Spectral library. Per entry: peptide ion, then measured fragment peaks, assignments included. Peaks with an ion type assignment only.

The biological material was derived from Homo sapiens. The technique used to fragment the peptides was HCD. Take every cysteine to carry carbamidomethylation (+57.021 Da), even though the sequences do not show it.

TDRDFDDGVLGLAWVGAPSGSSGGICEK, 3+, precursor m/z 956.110
<pre>
m/z 228.134 intensité 4.17 int VGA
m/z 242.148 intensité 7.01 int GLA
m/z 276.157 intensité 3.72 y2
m/z 343.177 intensité 4.54 int WVG
m/z 436.184 intensité 16.87 y3
m/z 539.744 intensité 20.59 y11^2+
m/z 596.264 intensité 7.35 b11^2+
m/z 663.310 intensité 15.69 y6
m/z 750.335 intensité 7.63 y7
m/z 865.330 intensité 22.31 b7
m/z 894.393 intensité 6.46 y9
m/z 981.435 intensité 15.84 y10
m/z 1021.419 intensité 21.97 b9
m/z 1060.458 intensité 5.96 y11-H2O
m/z 1078.481 intensité 100.00 y11
m/z 1134.510 intensité 9.75 b10
m/z 1149.499 intensité 7.90 y12
m/z 1191.518 intensité 40.43 b11
m/z 1206.537 intensité 62.65 y13
m/z 1276.615 intensité 6.11 a12
m/z 1304.604 intensité 7.68 b12
m/z 1305.609 intensité 32.20 y14
m/z 1347.652 intensité 6.95 a13
m/z 1375.656 intensité 47.49 b13
m/z 1491.702 intensité 5.89 y15
m/z 1562.732 intensité 5.91 y16
</pre>
Posterior probability: 99%